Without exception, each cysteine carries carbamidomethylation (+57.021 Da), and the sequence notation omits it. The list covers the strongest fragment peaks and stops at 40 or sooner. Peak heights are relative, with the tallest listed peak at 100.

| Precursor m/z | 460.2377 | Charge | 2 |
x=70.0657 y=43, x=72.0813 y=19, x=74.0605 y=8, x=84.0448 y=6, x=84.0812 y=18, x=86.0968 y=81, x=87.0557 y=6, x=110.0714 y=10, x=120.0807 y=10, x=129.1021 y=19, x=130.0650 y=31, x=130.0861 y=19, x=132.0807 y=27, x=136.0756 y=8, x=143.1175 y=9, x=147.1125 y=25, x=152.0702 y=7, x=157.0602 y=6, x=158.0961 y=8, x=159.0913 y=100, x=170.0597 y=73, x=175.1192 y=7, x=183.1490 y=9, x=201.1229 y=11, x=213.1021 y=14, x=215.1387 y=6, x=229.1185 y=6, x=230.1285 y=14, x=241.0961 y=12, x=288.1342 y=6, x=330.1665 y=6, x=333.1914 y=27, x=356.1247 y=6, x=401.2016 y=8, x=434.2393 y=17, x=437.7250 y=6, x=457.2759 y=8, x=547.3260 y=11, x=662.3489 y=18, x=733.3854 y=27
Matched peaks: 147.1125 is y1 +K | 333.1914 is y2 +W | 434.2393 is y3 +T | 547.3260 is y4 +I | 662.3489 is y5 +N(deam) | 733.3854 is y6 +A | 129.1021 is y1-H2O | 130.0861 is y1-NH3 | 356.1247 is b3-NH3 | 230.1285 is a2 | 201.1229 is int. N(deam)I-CO | 215.1387 is int. IT | 229.1185 is int. N(deam)I | 288.1342 is int. TW | 330.1665 is int. N(deam)IT | 401.2016 is int. AN(deam)IT | 74.0605 is imm(T) | 84.0812 is imm(K-NH3) | 86.0968 is imm(L/I) | 159.0913 is imm(W)
Best candidate: WAN(deam)ITWK (99%)
Mods: deamidation on N3
Theoretical neutral mass: 918.4600 Da
Intensity explained: 57%
Bonds covered: 6 of 6
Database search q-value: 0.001
Protein match: Neurofascin (Nfasc, Q810U3)
Position in protein: 1024-1030
Organism: Mus musculus
Order not fixed by the main ion series: none

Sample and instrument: Origin (species): Mus musculus. Sample details: genotype: wild type. Proteolysis was carried out with trypsin. Acquired on Q Exactive Plus with HCD.